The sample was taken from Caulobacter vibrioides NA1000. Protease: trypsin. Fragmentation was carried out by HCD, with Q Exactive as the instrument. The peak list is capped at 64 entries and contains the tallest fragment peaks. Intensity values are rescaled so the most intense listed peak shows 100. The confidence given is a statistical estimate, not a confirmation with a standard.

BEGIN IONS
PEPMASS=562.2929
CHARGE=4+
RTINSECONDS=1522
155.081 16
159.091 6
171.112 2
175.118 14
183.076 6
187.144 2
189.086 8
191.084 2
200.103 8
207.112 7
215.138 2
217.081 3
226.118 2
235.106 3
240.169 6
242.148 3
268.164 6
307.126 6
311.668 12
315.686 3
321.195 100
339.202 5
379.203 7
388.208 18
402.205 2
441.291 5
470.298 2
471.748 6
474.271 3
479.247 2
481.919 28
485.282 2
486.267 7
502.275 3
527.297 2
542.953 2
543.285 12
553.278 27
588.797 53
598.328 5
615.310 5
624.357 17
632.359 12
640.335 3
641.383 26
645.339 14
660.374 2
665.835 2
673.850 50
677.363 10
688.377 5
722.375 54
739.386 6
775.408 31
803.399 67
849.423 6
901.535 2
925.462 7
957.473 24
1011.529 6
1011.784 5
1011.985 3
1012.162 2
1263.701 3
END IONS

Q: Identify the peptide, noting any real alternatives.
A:
- DTLRGPYPGIAYWDPNRVR, probability 99%

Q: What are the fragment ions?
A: 321.195 -> y5++, 803.399 -> b7, 722.375 -> y12++, 588.797 -> y9++, 673.850 -> y11++, 775.408 -> a7, 481.919 -> y12+++, 553.278 -> y8++, 641.383 -> y5, 957.473 -> b9, 624.357 -> y5-NH3, 155.081 -> int. GP, 645.339 -> y10++, 175.118 -> y1, 311.668 -> b6-H2O++, 543.285 -> b5, 677.363 -> y17+++, 189.086 -> a2, 207.112 -> int. AY-CO, 486.267 -> b4, 925.462 -> y7-NH3, 739.386 -> y6-NH3, 471.748 -> y7++, 268.164 -> int. PGI, 159.091 -> Imm-W, 339.202 -> int. PGIA, 640.335 -> b6, 217.081 -> b2, 235.106 -> int. AY, 242.148 -> int. GIA, 187.144 -> int. TL-CO, 215.138 -> int. TL, 527.297 -> y4-NH3, 479.247 -> b9++, 171.112 -> int. GI, 402.205 -> b7++

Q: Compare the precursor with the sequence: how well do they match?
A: From the calculated m/z, 562.2921, an error of +1.4 ppm follows.

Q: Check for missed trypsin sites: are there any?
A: Total missed: 2 (after R4 and R17).

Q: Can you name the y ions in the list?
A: y1, y5, y7, y8, y9, y10, y11, y12 and y17.

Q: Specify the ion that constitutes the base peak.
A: m/z 321.195, ion y5++, the last 5 residues (PNRVR), charge 2+.